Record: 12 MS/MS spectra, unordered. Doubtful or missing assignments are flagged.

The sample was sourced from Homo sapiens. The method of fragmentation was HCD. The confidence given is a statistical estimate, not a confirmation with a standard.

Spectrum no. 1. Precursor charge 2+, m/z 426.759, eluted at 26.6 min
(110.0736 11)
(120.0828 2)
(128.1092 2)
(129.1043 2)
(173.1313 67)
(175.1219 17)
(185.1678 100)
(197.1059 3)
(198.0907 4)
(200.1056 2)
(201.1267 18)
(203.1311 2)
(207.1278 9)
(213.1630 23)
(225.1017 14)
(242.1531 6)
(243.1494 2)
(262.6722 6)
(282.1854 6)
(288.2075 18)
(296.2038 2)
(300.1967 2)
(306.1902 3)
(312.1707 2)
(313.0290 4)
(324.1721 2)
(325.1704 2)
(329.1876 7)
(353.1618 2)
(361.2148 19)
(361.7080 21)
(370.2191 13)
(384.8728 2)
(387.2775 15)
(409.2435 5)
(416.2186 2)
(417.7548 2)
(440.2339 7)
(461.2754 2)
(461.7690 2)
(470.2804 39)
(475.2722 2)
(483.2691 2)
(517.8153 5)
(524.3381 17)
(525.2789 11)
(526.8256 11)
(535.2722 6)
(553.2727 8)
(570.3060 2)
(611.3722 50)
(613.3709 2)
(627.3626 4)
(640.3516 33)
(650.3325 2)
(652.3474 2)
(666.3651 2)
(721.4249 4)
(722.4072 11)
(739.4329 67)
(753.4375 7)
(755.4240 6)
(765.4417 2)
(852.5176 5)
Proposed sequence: IQSHVIR (very high, 99%)
Mods: none | Intensity explained: 41% | Residues the ladder does not order: none
Assignments: 110.0736 = imm(H); 175.1219 = y1; 242.1531 = b2; 262.6722 = y4++; 288.2075 = y2; 306.1902 = y5++; 324.1721 = int SHV; 329.1876 = b3; 353.1618 = int QSH; 361.2148 = y6-H2O++; 361.7080 = y6-NH3++; 370.2191 = y6++; 387.2775 = y3; 417.7548 = parent-H2O++; 524.3381 = y4; 611.3722 = y5; 721.4249 = y6-H2O; 722.4072 = y6-NH3; 739.4329 = y6; 852.5176 = parent

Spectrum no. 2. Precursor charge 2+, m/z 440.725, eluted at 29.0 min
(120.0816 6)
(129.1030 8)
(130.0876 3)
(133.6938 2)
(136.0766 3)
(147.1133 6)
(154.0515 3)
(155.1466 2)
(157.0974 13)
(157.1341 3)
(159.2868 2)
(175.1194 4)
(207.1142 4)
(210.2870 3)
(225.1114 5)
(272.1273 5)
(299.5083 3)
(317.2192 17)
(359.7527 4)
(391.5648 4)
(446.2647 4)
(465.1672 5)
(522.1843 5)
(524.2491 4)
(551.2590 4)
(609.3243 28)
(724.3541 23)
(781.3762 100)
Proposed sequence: VGDYEGIK (very high, 99%)
Mods: none | Intensity explained: 77% | Residues the ladder does not order: G6-I7
Assignments: 129.1030 = a2; 130.0876 = y1-NH3; 136.0766 = imm(Y); 147.1133 = y1; 157.0974 = b2; 272.1273 = b3; 317.2192 = y3; 446.2647 = y4; 609.3243 = y5; 724.3541 = y6; 781.3762 = y7

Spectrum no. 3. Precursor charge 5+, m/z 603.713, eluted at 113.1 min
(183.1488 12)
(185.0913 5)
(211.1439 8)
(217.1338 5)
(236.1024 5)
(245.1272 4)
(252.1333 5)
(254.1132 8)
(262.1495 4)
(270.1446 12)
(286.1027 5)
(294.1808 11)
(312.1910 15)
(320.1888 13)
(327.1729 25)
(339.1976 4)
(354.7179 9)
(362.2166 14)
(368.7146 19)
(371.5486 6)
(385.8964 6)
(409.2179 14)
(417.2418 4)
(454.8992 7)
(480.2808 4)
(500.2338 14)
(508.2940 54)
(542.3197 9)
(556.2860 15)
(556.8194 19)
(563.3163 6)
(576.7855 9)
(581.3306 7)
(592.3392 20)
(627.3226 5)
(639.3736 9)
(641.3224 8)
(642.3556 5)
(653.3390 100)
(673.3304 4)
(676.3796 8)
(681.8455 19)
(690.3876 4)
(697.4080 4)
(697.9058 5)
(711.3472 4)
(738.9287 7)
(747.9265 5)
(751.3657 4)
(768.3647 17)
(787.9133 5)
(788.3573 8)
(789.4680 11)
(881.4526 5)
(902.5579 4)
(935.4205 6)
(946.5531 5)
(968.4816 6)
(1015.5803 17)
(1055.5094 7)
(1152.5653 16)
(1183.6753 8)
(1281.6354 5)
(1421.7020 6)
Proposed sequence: HIKDEPPPLSPAPLTPATPSSLDPFFSR (high, 90%)
Mods: none | Intensity explained: 45% | Residues the ladder does not order: H1-T15, P16-T18, S27-R28
Assignments: 252.1333 = int TPA-H2O; 262.1495 = y2; 270.1446 = int TPA; 294.1808 = int PLT-H2O; 312.1910 = int PLT; 327.1729 = y5++; 362.2166 = b3-NH3; 409.2179 = y3; 480.2808 = int PAPLT; 500.2338 = int PSSLD; 556.2860 = y4; 563.3163 = int PPLSPA; 576.7855 = y10++; 581.3306 = int PLTPAT; 653.3390 = y5; 711.3472 = y13++; 768.3647 = y6; 881.4526 = y7; 968.4816 = y8; 1055.5094 = y9; 1152.5653 = y10; 1421.7020 = y13

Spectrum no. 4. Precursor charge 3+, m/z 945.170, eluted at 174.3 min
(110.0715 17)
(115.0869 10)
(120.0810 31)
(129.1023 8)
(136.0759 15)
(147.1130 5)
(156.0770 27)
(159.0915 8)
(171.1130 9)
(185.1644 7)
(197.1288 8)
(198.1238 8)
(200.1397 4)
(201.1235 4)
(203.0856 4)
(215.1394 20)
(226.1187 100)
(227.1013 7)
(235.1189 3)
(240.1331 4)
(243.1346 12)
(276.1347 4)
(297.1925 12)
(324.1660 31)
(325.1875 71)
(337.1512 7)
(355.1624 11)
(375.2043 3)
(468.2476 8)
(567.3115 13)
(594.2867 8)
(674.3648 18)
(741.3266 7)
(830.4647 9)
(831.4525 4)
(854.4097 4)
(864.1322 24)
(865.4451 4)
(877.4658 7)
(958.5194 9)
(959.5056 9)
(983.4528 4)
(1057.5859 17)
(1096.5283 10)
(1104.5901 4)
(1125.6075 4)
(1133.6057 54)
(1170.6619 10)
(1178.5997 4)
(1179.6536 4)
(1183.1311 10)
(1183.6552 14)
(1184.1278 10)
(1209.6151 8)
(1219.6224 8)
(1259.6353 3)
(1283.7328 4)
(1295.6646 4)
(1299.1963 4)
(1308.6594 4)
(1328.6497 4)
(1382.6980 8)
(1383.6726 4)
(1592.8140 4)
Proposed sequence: LEPQVPEQWAELELIVQRPGPVPAH via the M+1 peak (high, 90%)
Mods: none | Intensity explained: 50% | Residues the ladder does not order: L1-E2, P3-Q4, P6-A10, E11-E13, P19-V22, P23-A24
Assignments: 110.0715 = imm(H); 156.0770 = y1; 159.0915 = imm(W); 215.1394 = a2; 243.1346 = b2; 324.1660 = y3; 325.1875 = int PQV; 337.1512 = int EPQ-H2O; 355.1624 = int EPQ; 468.2476 = b4; 567.3115 = b5; 674.3648 = y7; 830.4647 = y8; 864.1322 = y23+++; 958.5194 = y9; 1057.5859 = y10; 1133.6057 = y20++; 1170.6619 = y11; 1178.5997 = b10; 1183.1311 = y21++; 1283.7328 = y12

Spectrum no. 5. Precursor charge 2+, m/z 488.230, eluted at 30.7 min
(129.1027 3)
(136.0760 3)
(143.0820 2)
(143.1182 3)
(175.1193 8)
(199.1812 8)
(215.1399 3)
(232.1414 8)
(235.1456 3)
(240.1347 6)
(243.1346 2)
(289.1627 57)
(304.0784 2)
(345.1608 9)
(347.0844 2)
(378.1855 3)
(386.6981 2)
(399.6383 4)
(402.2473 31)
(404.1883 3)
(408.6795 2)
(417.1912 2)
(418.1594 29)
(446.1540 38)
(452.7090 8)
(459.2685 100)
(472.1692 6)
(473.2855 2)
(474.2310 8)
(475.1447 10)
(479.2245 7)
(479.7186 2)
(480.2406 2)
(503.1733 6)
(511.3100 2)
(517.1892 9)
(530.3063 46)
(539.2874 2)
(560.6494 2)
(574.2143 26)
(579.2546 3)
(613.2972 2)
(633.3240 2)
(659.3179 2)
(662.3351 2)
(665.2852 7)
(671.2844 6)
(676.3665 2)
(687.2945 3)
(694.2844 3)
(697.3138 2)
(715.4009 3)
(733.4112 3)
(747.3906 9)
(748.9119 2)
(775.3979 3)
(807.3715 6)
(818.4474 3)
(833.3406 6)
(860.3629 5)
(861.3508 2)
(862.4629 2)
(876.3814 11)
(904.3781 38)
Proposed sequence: NN(+0.98)DTQINR (low, 45%); N(+0.98)NDTQINR (very low, 30%)
The site of the modification is ambiguous.
Assignments under the best match: 175.1193 = y1; 289.1627 = y2; 402.2473 = y3; 418.1594 = a4; 446.1540 = b4; 479.2245 = parent-H2O++; 479.7186 = parent-NH3++; 530.3063 = y4; 574.2143 = b5; 687.2945 = b6

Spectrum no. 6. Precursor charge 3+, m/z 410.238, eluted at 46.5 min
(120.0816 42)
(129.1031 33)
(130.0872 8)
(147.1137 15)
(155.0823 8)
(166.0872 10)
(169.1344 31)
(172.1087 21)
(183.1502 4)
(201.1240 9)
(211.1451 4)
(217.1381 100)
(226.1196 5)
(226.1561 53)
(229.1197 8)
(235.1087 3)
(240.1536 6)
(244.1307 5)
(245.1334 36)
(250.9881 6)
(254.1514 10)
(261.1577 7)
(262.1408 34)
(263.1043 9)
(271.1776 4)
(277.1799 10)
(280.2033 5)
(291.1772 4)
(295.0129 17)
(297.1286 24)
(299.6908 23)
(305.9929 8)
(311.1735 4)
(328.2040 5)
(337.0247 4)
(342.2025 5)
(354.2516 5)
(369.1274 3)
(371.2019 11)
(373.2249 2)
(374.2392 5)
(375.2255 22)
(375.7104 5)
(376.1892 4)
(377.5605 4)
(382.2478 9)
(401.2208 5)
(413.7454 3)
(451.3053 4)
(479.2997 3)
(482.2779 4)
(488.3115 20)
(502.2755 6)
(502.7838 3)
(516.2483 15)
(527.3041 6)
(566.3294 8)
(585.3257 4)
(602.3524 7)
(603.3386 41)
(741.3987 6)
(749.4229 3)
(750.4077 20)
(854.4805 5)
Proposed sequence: PKPGVFDLIN(+0.98)K (very high, 99%)
Mods: deamidation on N10 | Intensity explained: 49% | Residues the ladder does not order: P3-V5
Assignments: 120.0816 = imm(F); 129.1031 = y1-H2O; 130.0872 = y1-NH3; 147.1137 = y1; 226.1561 = b2; 240.1536 = b5++; 244.1307 = y2-H2O; 254.1514 = int PGV; 262.1408 = y2; 342.2025 = int DLI; 371.2019 = b7++; 375.2255 = y3; 375.7104 = y6++; 376.1892 = int FDL; 382.2478 = int KPGV; 401.2208 = int PGVF; 451.3053 = a5; 479.2997 = b5; 488.3115 = y4; 502.2755 = y9++; 516.2483 = int PGVFD; 566.3294 = y10++; 585.3257 = y5-H2O; 603.3386 = y5; 741.3987 = b7; 750.4077 = y6; 854.4805 = b8

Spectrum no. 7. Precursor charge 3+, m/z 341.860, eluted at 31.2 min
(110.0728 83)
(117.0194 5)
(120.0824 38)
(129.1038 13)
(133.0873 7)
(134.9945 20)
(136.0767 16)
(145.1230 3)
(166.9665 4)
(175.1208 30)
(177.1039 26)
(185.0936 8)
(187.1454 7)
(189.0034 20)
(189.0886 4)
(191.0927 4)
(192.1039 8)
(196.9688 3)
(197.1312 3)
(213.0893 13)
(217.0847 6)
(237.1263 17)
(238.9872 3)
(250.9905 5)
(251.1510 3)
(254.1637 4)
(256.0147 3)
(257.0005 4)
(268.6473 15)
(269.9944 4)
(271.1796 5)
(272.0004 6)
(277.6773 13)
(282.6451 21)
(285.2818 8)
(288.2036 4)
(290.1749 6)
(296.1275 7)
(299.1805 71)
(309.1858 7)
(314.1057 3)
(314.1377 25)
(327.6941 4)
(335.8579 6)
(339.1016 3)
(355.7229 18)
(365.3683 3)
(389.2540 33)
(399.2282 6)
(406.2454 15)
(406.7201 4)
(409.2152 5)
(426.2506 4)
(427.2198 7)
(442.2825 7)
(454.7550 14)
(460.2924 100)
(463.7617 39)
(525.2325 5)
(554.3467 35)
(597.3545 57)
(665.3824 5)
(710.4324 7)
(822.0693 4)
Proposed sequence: PDTLHATLR (very high, 99%)
Mods: none | Intensity explained: 64% | Residues the ladder does not order: none
Assignments: 110.0728 = imm(H); 175.1208 = y1; 185.0936 = a2; 189.0886 = int DT-CO; 213.0893 = b2; 217.0847 = int DT; 251.1510 = int LH; 271.1796 = y2-NH3; 282.6451 = b5++; 288.2036 = y2; 290.1749 = y5-H2O++; 296.1275 = b3-H2O; 299.1805 = y5++; 314.1377 = b3; 335.8579 = parent-H2O+++; 355.7229 = y6++; 389.2540 = y3; 399.2282 = a4; 406.2454 = y7++; 409.2152 = b4-H2O; 427.2198 = b4; 442.2825 = y4-H2O; 454.7550 = y8-H2O++; 460.2924 = y4; 463.7617 = y8++; 597.3545 = y5; 710.4324 = y6

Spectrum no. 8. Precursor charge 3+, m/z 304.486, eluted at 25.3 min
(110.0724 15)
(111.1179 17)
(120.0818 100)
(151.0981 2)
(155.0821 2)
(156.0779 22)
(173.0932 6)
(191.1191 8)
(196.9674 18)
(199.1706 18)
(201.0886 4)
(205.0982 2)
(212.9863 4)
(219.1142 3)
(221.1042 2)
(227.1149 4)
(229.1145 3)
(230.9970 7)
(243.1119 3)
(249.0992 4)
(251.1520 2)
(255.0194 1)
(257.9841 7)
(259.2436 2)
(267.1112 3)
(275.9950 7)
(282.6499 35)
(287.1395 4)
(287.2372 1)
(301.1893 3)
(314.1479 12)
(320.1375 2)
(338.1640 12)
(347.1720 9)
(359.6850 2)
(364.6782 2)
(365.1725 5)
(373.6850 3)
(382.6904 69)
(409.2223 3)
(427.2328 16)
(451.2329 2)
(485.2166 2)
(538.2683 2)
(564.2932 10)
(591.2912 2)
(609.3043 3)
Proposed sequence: FAEHLSAH (very high, 99%)
Mods: none | Intensity explained: 75% | Residues the ladder does not order: none
Assignments: 110.0724 = imm(H); 120.0818 = imm(F); 156.0779 = y1; 173.0932 = int AE-CO; 191.1191 = a2; 201.0886 = int AE; 219.1142 = b2; 227.1149 = y2; 243.1119 = b4++; 249.0992 = int EH-H2O; 251.1520 = int HL; 267.1112 = int EH; 282.6499 = y5++; 314.1479 = y3; 338.1640 = y6-H2O++; 347.1720 = y6++; 373.6850 = y7-H2O++; 382.6904 = y7++; 409.2223 = y4-H2O; 427.2328 = y4; 451.2329 = int AEHL; 485.2166 = b4; 564.2932 = y5

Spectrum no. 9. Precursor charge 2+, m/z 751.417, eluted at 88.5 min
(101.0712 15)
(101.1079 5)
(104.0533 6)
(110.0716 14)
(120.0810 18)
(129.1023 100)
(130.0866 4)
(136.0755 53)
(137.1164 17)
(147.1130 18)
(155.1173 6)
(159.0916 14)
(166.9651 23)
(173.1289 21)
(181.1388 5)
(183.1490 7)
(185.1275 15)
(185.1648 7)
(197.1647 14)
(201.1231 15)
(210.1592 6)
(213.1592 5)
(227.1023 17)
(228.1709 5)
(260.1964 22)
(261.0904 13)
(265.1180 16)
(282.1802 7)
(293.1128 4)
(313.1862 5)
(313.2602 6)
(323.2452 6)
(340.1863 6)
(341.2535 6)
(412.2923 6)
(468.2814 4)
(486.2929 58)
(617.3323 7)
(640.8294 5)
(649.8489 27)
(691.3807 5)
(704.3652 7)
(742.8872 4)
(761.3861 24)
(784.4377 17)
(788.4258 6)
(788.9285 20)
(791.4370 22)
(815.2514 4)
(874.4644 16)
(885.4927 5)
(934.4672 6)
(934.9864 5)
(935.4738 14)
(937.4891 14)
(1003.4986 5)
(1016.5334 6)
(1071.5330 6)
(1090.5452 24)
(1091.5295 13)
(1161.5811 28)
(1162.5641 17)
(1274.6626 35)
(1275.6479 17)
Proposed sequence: KVIASELGSMPELK (very high, 99%)
Mods: none | Intensity explained: 44% | Residues the ladder does not order: K1-V2, S5-E6, P11-E12
Assignments: 101.1079 = a1; 104.0533 = imm(M); 129.1023 = y1-H2O; 130.0866 = y1-NH3; 147.1130 = y1; 210.1592 = b2-H2O; 228.1709 = b2; 260.1964 = y2; 313.2602 = a3; 323.2452 = b3-H2O; 340.1863 = int PEL; 341.2535 = b3; 412.2923 = b4; 468.2814 = y4-H2O; 486.2929 = y4; 617.3323 = y5; 704.3652 = y6; 761.3861 = y7; 874.4644 = y8; 885.4927 = b9; 1016.5334 = b10; 1090.5452 = y10; 1161.5811 = y11; 1274.6626 = y12

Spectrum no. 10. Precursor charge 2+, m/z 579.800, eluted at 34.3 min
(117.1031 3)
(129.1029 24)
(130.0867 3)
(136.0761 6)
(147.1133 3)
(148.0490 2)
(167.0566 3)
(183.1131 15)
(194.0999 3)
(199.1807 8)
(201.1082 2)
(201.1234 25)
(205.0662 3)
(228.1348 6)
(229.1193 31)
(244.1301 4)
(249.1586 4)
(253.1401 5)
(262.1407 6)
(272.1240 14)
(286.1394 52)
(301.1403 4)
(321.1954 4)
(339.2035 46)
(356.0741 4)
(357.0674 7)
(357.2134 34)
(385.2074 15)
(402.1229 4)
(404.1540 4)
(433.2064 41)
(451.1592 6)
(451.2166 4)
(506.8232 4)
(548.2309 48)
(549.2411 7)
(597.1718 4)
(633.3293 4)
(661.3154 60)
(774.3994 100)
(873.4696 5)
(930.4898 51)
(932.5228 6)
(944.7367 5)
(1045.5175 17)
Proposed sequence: LDGVLIDGNDK (high, 90%)
Mods: none | Intensity explained: 76% | Residues the ladder does not order: G8-N9
Assignments: 129.1029 = y1-H2O; 130.0867 = y1-NH3; 147.1133 = y1; 201.1234 = a2; 229.1193 = b2; 244.1301 = y2-H2O; 262.1407 = y2; 272.1240 = int DGV; 286.1394 = b3; 357.2134 = a4; 385.2074 = b4; 402.1229 = int DGND; 433.2064 = y4; 548.2309 = y5; 661.3154 = y6; 774.3994 = y7; 873.4696 = y8; 930.4898 = y9; 1045.5175 = y10

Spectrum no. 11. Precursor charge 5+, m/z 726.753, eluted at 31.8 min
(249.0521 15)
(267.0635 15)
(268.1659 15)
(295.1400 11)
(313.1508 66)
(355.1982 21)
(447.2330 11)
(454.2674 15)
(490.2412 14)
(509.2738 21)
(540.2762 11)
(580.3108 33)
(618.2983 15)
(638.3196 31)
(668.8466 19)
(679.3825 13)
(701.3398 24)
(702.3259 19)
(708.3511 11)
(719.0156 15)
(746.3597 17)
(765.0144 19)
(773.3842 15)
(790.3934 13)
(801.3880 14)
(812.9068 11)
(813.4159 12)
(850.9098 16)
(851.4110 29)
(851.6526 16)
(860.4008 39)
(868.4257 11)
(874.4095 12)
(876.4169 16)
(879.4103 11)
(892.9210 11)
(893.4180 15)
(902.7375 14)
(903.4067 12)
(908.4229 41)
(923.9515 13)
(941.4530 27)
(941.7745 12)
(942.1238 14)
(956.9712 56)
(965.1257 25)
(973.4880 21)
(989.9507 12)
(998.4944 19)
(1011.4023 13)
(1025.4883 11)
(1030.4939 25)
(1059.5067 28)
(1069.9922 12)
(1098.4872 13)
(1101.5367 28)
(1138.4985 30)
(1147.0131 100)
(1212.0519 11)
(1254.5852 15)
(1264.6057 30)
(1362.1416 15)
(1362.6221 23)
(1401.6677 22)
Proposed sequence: VQPQSPVAVSQSKPGC(+57.02)YDNGKHYQINQQWER via the M+1 peak (high, 90%)
Mods: carbamidomethylation on C16 | Intensity explained: 63% | Residues the ladder does not order: V1-Q4, P6-V7, S12-K13, N19-K21, W29-R31
Assignments: 268.1659 = int PVA; 295.1400 = int PQS-H2O; 313.1508 = int PQS; 355.1982 = int SPVA; 454.2674 = int PVAVS; 490.2412 = y3; 509.2738 = int PQSPV; 540.2762 = b5; 580.3108 = int PQSPVA; 618.2983 = y4; 701.3398 = y10++; 746.3597 = y5; 765.0144 = y18+++; 850.9098 = y13++; 851.4110 = y13++ 13C; 860.4008 = y6; 879.4103 = y21+++; 908.4229 = y14++; 941.4530 = y23+++; 965.1257 = y24+++; 973.4880 = y7; 989.9507 = y15++; 1030.4939 = y26+++; 1059.5067 = y27+++; 1069.9922 = y16++; 1098.4872 = y17++; 1101.5367 = y8; 1138.4985 = y18-NH3++; 1147.0131 = y18++; 1254.5852 = y20++; 1264.6057 = y9; 1362.1416 = y22++; 1401.6677 = y10

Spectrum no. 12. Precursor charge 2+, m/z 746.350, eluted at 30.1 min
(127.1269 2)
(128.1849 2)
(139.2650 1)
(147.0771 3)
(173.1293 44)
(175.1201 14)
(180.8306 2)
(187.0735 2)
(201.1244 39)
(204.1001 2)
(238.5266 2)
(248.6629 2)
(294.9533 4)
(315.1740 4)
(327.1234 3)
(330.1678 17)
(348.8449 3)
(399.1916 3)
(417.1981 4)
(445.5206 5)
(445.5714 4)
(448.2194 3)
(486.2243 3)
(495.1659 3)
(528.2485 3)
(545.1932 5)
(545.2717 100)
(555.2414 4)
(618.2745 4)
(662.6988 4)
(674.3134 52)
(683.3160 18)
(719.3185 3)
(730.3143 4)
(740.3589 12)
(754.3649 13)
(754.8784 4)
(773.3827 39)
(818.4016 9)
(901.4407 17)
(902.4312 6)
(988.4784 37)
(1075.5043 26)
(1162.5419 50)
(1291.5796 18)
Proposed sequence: SLESSSQVEPGTDR (high, 90%)
Mods: none | Intensity explained: 80% | Residues the ladder does not order: S1-L2, G11-D13
Assignments: 173.1293 = a2; 175.1201 = y1; 201.1244 = b2; 330.1678 = b3; 399.1916 = b4-H2O; 417.1981 = b4; 448.2194 = y4; 486.2243 = b5-H2O; 528.2485 = y5-NH3; 545.2717 = y5; 674.3134 = y6; 719.3185 = b7; 773.3827 = y7; 818.4016 = b8; 901.4407 = y8; 988.4784 = y9; 1075.5043 = y10; 1162.5419 = y11; 1291.5796 = y12